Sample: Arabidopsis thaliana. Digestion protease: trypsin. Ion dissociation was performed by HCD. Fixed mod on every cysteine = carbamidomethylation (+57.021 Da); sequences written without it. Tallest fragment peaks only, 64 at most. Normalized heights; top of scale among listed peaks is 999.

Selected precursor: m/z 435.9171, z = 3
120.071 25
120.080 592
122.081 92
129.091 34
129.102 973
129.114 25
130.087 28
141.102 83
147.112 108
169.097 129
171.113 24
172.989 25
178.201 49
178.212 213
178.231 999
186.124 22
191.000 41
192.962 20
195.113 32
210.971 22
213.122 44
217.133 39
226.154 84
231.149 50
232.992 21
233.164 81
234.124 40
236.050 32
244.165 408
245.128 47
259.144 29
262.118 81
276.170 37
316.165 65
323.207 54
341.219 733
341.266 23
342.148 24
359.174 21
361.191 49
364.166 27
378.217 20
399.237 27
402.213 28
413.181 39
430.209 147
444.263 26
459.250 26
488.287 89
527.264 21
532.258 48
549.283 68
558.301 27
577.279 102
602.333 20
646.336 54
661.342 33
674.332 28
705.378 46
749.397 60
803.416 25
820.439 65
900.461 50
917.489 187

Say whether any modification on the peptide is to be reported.
Modifications to report: none.

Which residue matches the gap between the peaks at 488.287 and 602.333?
Spacing 114.046 -> asparagine (N), residue mass 114.043.

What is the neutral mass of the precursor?
1304.729 Da, i.e. (m/z − 1.00728) × 3.

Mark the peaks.
147.112 y1 +K, 244.165 y2 +P, 341.219 y3 +P, 171.113 y3^2, 488.287 y4 +F, 602.333 y5 +N, 749.397 y6 +F, 820.439 y7 +A, 917.489 y8 +P, 459.250 y8^2, 129.102 y1-H2O, 130.087 y1-NH3, 226.154 y2-H2O, 323.207 y3-H2O, 803.416 y7-NH3, 402.213 y7-NH3^2, 900.461 y8-NH3, 186.124 b3-H2O^2, 233.164 a2, 316.165 internal PAF, 359.174 internal NFP, 430.209 internal PAFN, 444.263 internal FKPA, 577.279 internal PAFNF, 674.332 internal PAFNFP, 120.080 imm F

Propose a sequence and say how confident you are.
- IFKPAFNFPPK (prob. 99%)

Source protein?
Nucleolar protein 16 (At1g02870, A0A654E7I8), residues 26 to 36; number of other genes with the same peptide: 4.

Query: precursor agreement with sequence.
A theoretical m/z of 435.9167 puts the error at +1.0 ppm.

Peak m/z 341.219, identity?
The ion observed at m/z 341.219 is y3. It represents the last 3 residues (PPK), charge 1+.